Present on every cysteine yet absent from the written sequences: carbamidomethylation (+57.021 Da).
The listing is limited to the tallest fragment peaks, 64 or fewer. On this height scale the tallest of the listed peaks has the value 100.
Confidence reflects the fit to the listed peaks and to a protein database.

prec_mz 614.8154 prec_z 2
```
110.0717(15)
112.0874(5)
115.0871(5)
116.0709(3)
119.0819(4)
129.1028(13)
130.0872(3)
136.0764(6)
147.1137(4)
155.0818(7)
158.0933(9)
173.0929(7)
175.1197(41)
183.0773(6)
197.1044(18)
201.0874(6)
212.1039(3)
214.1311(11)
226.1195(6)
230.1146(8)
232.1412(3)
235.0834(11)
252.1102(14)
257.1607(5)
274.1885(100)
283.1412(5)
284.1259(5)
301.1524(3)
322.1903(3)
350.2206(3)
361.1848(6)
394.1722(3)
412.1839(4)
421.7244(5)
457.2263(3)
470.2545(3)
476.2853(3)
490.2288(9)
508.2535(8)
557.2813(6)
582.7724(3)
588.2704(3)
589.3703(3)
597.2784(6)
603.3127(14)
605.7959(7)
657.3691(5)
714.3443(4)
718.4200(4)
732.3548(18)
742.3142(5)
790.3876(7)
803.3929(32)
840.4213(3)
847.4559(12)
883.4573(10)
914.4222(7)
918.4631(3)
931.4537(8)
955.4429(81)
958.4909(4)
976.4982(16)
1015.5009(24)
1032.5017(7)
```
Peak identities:
mz,ion
175.12,y1 +R
274.19,y2 +V
790.39,y6
1015.50,y8 +PQ
508.25,y8++
214.13,b2 +GR
840.42,b7
955.44,b8 +D
158.09,y1-NH3
257.16,y2-NH3
197.10,b2-NH3
226.12,internal-PQ
742.31,internal-PQSWQD
112.09,Imm-R-NH3
Possible sequences:
1. GRPQSWQDVR (confident)
PTMs: none | Calculated monoisotopic mass: 1227.6109 Da | Precursor error: +4.4 ppm | Intensity explained: 48% | Backbone bonds with an ion: 5 of 9 | Protein match: Laminin subunit beta-3 (LAMB3, Q13751) | Protein's organism: Homo sapiens | Precursor neutral mass: 1227.616 Da | Specificity: one end was not made by the enzyme | Order not fixed by the main ion series: G1-R2, P3-Q4, S5-Q7

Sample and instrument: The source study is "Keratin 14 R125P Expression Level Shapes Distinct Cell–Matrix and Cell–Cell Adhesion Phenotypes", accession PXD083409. Source organism: Homo sapiens. Sample details: material: integrin adhesion complexes from keratinocytes; time: 72 h culture; extract: DTBP-crosslinked integrin adhesion complex isolation, in-gel trypsin digestion. Protease used: trypsin. For these measurements the instrument was Q Exactive HF.